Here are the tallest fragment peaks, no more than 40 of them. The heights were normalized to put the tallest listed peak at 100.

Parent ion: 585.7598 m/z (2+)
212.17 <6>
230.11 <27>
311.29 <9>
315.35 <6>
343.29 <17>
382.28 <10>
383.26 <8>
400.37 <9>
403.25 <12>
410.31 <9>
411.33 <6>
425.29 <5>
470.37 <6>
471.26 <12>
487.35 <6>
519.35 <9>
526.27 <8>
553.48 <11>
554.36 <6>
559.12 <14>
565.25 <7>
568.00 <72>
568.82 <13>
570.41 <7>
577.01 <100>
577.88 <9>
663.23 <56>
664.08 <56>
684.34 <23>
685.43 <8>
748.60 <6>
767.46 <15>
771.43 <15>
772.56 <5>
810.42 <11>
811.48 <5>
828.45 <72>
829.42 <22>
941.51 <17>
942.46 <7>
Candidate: DNLGSTGTM(ox)MK, weak; or DNLGSTGTMM(ox)K, weak
Positional isomers that this scan does not fully resolve.
Explained peaks, assuming the first: y3+ = 425.29, y4+ = 526.27, y6+ = 684.34, y7+ = 771.43, y8+ = 828.45, y9+ = 941.51, y9++ = 471.26, b2+ = 230.11, b3+ = 343.29, b4+ = 400.37, b5+ = 487.35, y5-H2O+ = 565.25, y8-H2O+ = 810.42, y10-H2O++ = 519.35, b2-H2O+ = 212.17, b4-H2O+ = 382.28, b5-NH3+ = 470.37, b6-H2O+ = 570.41, a3+ = 315.35, precursor-H2O++ = 577.01, y6+ isotope = 685.43, y7+ isotope = 772.56, y8+ isotope = 829.42, y9+ isotope = 942.46

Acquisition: The study covers Bathymodiolus thermophilus and Bathymodiolus azoricus. The sample: material: gill tissue. The digesting enzyme was trypsin. The fragment scans are low resolution (about ±0.5 m/z).